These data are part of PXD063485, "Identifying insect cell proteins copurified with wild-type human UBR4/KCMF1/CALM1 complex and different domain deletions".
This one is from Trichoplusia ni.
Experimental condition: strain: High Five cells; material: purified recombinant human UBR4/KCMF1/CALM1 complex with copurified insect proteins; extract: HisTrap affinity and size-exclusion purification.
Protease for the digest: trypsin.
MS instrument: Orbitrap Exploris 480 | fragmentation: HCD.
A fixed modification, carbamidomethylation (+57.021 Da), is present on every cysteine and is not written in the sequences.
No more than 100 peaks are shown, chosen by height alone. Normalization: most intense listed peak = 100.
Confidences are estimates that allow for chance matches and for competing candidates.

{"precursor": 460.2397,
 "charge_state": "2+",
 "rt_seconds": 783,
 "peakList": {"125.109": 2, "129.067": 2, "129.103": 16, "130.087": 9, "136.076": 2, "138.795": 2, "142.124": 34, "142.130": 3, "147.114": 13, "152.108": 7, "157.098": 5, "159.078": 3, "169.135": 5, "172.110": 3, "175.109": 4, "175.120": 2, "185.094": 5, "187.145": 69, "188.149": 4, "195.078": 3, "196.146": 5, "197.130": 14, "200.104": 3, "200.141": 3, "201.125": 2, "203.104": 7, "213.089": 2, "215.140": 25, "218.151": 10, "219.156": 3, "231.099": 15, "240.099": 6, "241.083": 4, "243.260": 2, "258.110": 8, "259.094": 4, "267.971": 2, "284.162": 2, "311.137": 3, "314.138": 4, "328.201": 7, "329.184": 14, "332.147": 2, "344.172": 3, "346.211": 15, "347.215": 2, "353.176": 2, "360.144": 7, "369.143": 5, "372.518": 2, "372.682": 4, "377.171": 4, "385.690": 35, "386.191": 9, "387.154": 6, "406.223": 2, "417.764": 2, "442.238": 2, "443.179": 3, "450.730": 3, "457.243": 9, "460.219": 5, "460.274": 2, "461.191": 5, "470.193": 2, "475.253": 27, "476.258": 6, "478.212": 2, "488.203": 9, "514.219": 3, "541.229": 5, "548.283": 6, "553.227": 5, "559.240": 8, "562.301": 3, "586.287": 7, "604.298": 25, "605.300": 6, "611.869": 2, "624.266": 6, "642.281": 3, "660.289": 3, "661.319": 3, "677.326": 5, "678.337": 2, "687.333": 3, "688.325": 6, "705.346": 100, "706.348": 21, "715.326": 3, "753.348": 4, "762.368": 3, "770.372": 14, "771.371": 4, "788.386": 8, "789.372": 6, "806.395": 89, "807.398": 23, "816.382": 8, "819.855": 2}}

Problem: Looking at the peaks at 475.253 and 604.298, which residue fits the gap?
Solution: That is a gap of 129.045, so it matches glutamate (E) (residue mass 129.043).

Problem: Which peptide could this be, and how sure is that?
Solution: ITTEEQAK - 99%

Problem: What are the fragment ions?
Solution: 147.114 = y1, 218.151 = y2, 346.211 = y3, 475.253 = y4, 604.298 = y5, 705.346 = y6, 353.176 = y6^2, 806.395 = y7, 215.140 = b2, 129.103 = y1-H2O, 130.087 = y1-NH3, 200.141 = y2-H2O, 201.125 = y2-NH3, 328.201 = y3-H2O, 329.184 = y3-NH3, 457.243 = y4-H2O, 586.287 = y5-H2O, 687.333 = y6-H2O, 688.325 = y6-NH3, 344.172 = y6-H2O^2, 788.386 = y7-H2O, 789.372 = y7-NH3, 197.130 = b2-H2O, 187.145 = a2, 172.110 = int QA-CO, 175.109 = int TT-CO, 185.094 = int TT-H2O, 200.104 = int QA, 203.104 = int TT, 213.089 = int TE-H2O, 231.099 = int TE, 240.099 = int EQ-H2O, 241.083 = int EE-H2O, 258.110 = int EQ, 259.094 = int EE, 314.138 = int TTE-H2O, 332.147 = int TTE, 360.144 = int TEE, 369.143 = int EEQ-H2O, 387.154 = int EEQ, 461.191 = int TTEE, 488.203 = int TEEQ, 188.149 = a2 isotope, 219.156 = y2 isotope, 347.215 = y3 isotope, 476.258 = y4 isotope, 605.300 = y5 isotope, 706.348 = y6 isotope, 807.398 = y7 isotope

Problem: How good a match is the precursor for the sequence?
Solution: A theoretical m/z of 460.2402 puts the error at -1.1 ppm.

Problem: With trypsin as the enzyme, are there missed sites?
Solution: Missed sites: 0.

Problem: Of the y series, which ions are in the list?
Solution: y1, y2, y3, y4, y5, y6 and y7.